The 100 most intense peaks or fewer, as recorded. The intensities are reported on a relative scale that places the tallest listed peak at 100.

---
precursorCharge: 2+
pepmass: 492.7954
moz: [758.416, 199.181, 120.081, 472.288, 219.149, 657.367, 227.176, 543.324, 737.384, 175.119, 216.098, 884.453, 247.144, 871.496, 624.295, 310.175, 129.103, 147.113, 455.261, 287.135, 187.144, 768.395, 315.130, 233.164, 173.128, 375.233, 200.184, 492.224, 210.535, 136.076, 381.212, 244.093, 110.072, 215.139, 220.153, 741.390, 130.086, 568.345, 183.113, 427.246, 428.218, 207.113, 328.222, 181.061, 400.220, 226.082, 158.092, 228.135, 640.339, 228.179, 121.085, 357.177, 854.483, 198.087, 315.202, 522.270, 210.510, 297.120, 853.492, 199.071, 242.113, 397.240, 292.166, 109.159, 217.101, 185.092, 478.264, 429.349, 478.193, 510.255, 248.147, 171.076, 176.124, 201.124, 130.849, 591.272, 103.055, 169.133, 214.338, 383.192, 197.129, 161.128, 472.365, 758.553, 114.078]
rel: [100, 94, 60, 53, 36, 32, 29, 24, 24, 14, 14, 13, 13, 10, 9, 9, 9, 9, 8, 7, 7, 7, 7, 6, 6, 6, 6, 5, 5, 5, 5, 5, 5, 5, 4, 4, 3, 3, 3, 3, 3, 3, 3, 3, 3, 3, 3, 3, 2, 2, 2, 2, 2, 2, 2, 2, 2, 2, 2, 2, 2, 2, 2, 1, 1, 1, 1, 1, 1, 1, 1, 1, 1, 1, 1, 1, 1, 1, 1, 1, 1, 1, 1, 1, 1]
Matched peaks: y1 (175.12) | y3 (375.23) | y4 (472.29) | y5 (543.32) | y6 (657.37) | y7 (758.42) | y8 (871.50) | b2 (227.18) | b3 (328.22) | y1-NH3 (158.09) | y4-NH3 (455.26) | y4-NH3^2+ (228.14) | y6-NH3 (640.34) | y7-NH3 (741.39) | y8-H2O (853.49) | y8-NH3 (854.48) | y8-H2O^2+ (427.25) | a2 (199.18) | internal SI-CO (173.13) | internal SI-H2O (183.11) | internal PS (185.09) | internal LT-CO (187.14) | internal LT-H2O (197.13) | internal TN-H2O (198.09) | internal SI (201.12) | internal LT (215.14) | internal TN (216.10) | internal TNA (287.14) | internal LTNA (400.22) | y1 isotope (176.12) | a2 isotope (200.18) | internal TN isotope (217.10) | b2 isotope (228.18)
Candidates, best first:
1. LLTNAPSIR (0.99)
Modifications: none
Molecular formula: C43H77N13O13
Monoisotopic mass: 983.5764 Da
Precursor error: -0.1 ppm
Source protein: Lysine--tRNA ligase (lysS, P37477)
Protein's organism: Bacillus subtilis
Observed mass: 983.576 Da
Termini: one end was not made by the enzyme

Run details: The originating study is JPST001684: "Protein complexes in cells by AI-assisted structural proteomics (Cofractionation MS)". This one is from Bacillus subtilis subsp. subtilis str. 168. Sample details: strain: 168. The digest was prepared with trypsin. Measurements were performed with Q Exactive as the instrument.